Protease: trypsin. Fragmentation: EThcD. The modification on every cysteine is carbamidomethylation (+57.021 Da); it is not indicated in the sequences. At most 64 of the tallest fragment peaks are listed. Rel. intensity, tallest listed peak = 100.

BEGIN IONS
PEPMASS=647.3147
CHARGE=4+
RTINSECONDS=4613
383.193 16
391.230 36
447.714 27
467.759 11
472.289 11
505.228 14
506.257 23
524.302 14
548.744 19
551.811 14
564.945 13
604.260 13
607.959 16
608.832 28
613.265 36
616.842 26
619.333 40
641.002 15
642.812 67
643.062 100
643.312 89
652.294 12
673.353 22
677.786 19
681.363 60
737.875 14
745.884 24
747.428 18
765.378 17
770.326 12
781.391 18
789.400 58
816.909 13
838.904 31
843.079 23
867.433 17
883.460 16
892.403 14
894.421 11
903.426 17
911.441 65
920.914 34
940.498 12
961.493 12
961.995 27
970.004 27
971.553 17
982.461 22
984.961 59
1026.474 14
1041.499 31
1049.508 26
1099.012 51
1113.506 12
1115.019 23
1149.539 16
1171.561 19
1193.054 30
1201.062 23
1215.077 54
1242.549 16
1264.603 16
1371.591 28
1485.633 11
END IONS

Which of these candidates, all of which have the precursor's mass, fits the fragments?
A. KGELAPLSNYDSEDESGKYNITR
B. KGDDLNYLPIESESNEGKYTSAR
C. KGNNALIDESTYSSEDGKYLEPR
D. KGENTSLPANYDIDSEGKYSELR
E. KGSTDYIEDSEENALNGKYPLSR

Option E. How many b, y, c and z ions match? 4 for A, 5 for B, 5 for C, 4 for D and 48 for E.

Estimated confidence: 99%
Marked peaks:
472.289,y4
467.759,y8++
524.302,y9++
616.842,y11++
681.363,y12++
745.884,y13++
789.400,y14++
564.945,y15+++
607.959,y16+++
1049.508,y18++
1201.062,y21++
619.333,z5
747.428,z6
551.811,z10++
608.832,z11++
673.353,z12++
737.875,z13++
781.391,z14++
838.904,z15++
903.426,z16++
1041.499,z18++
1099.012,z19++
1149.539,z20++
1193.054,z21++
652.294,b6
765.378,b7
383.193,b7++
894.421,b8
447.714,b8++
505.228,b9++
548.744,b10++
613.265,b11++
677.786,b12++
770.326,b14++
391.230,c4
506.257,c5
911.441,c8
1026.474,c9
1113.506,c10
1242.549,c11
1371.591,c12
1485.633,c13
892.403,c16++
920.914,c17++
984.961,c18++
1115.019,c20++
1171.561,c21++
1215.077,c22++
604.260,b11-H2O++
642.812,precursor-H2O++++
643.062,precursor-NH3++++
643.312,precursor-NH3++++ isotope